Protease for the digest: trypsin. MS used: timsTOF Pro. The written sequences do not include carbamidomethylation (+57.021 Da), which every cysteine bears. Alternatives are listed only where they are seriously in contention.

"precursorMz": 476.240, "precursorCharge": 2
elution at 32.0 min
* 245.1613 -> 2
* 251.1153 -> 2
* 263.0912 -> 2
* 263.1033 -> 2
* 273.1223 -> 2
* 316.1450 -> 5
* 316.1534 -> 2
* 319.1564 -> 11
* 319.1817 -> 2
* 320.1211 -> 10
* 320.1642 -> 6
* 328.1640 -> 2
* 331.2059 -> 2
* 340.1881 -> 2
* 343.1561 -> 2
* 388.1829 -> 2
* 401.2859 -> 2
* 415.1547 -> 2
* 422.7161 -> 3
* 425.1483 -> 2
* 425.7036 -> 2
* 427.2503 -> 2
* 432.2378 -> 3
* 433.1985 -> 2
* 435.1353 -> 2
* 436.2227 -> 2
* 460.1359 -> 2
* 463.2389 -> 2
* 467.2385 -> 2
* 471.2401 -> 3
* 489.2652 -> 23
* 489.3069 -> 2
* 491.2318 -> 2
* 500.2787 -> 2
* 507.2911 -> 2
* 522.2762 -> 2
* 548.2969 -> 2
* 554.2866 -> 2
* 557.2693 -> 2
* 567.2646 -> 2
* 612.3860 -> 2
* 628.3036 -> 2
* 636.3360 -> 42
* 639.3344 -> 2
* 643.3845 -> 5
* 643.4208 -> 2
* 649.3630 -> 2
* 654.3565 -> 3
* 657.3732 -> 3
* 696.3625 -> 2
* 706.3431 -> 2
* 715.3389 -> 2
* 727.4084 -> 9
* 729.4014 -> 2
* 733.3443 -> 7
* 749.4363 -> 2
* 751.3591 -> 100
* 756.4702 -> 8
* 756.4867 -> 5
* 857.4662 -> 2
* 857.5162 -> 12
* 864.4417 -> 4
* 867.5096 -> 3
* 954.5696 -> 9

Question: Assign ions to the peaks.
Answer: 263.1033 [DF internal]; 316.1534 [b3]; 319.1564 [y3]; 320.1211 [DFG internal]; 432.2378 [y4]; 467.2385 [precursor-H2O^2]; 489.2652 [y5]; 636.3360 [y6]; 733.3443 [y7-H2O]; 751.3591 [y7]; 864.4417 [y8]

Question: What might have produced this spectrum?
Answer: SLDFGIGDK
Reliability: confident

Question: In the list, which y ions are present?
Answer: y3, y4, y5, y6, y7 and y8.

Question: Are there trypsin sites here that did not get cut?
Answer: No missed cleavages.

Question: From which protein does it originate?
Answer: Phosphonates-binding protein (CCNA_00367, A0A0H3C4D8), residues 145 to 153.

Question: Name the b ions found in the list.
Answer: b3.